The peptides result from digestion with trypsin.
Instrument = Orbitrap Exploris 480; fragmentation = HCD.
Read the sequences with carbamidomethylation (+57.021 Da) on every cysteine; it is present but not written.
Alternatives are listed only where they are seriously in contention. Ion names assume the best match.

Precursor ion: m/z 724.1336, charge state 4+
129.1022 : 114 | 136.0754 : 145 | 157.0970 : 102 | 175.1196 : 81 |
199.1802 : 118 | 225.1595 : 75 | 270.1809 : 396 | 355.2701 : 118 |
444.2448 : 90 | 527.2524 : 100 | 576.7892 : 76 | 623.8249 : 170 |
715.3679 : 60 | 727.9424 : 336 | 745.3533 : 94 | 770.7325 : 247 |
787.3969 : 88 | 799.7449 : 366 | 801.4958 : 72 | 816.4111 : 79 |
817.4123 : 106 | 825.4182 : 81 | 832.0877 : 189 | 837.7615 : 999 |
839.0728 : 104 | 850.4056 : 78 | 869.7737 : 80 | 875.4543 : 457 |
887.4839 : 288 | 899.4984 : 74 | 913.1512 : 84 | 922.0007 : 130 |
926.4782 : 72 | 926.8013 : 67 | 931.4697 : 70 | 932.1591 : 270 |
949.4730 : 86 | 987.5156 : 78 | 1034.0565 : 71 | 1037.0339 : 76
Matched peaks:
- a2, 129.1022
- b2, 157.0970
- y1, 175.1196
- b3, 270.1809
- y13++, 727.9424
- y22+++, 770.7325
- y23+++, 799.7449
- y7, 801.4958
- y24+++, 837.7615
- y25+++, 875.4543
- y26+++, 913.1512
- y17++, 922.0007
- y27+++, 932.1591
- y19++, 1034.0565
Putative peptide: VGLINSGGESHGESDLRDAVVTAVINKR
Probability: 90%
Mods: none
Chemical formula: C121H205N39O43
Error: -0.0 ppm
Backbone bonds with an ion: 11 of 27
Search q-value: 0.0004
Neutral mass: 2892.505 Da